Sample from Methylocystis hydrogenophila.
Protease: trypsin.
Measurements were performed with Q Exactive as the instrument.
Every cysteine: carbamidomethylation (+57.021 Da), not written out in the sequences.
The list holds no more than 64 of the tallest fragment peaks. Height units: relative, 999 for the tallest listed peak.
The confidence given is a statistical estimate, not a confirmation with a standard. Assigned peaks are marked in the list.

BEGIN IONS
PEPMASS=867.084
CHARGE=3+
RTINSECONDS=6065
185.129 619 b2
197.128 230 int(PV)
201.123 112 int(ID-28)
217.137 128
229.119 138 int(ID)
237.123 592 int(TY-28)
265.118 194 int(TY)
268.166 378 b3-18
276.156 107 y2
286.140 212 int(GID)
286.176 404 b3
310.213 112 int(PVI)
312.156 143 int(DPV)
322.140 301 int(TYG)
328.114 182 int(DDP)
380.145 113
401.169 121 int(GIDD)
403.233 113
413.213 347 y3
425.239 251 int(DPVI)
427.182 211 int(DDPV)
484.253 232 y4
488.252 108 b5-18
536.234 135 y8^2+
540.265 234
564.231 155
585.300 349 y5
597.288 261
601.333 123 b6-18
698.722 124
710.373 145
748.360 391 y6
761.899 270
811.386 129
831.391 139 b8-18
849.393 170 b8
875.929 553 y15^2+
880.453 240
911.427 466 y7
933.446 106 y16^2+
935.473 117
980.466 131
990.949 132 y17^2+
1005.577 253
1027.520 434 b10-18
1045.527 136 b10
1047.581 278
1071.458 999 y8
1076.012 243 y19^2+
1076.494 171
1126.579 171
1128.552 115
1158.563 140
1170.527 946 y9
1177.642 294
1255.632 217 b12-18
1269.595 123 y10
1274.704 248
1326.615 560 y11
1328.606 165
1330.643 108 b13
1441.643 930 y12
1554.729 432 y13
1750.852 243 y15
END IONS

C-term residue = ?
K = lysine.

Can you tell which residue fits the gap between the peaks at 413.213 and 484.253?
The difference is 71.040, which corresponds to alanine (A), residue mass 71.037.

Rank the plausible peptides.
LATYGIDDPVIDGVVCYYTAHEK
Match confidence: 0.99
Other contenders: none

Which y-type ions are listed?
y2, y3, y4, y5, y6, y7, y8, y9, y10, y11, y12, y13, y15, y16, y17 and y19.